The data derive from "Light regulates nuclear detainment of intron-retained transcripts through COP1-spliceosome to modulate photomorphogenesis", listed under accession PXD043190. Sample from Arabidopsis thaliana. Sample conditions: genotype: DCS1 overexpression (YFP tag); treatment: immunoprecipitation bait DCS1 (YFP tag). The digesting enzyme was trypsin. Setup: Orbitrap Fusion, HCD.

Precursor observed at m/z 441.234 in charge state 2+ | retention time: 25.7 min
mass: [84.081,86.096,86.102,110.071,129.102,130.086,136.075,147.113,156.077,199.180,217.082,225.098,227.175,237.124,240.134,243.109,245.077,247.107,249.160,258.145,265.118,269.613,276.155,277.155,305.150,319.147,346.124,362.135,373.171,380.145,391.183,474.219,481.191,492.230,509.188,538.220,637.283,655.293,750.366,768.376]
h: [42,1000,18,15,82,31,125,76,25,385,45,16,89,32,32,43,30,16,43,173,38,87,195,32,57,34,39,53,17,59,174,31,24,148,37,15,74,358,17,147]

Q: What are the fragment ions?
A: [(147.113, "y1"), (276.155, "y2"), (391.183, "y3"), (492.230, "y4"), (655.293, "y5"), (768.376, "y6"), (227.175, "b2"), (129.102, "y1-H2O"), (130.086, "y1-NH3"), (258.145, "y2-H2O"), (373.171, "y3-H2O"), (474.219, "y4-H2O"), (637.283, "y5-H2O"), (319.147, "y5-H2O++"), (750.366, "y6-H2O"), (199.180, "a2"), (217.082, "TD internal"), (237.124, "YT-CO internal"), (245.077, "DE internal"), (247.107, "YT-H2O internal"), (249.160, "LY-CO internal"), (265.118, "YT internal"), (277.155, "LY internal"), (346.124, "TDE internal"), (362.135, "YTD-H2O internal"), (380.145, "YTD internal"), (509.188, "YTDE internal"), (84.081, "imm. K-NH3"), (86.096, "imm. L/I"), (136.075, "imm. Y")]

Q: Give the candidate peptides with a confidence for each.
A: ILYTDEK (99%)

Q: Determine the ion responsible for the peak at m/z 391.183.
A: The ion y3 gives the peak at m/z 391.183; it corresponds to the last 3 residues (DEK), charge 1+.

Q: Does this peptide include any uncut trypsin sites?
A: It has none.

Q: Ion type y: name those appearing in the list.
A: y1, y2, y3, y4, y5 and y6.

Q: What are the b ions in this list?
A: b2.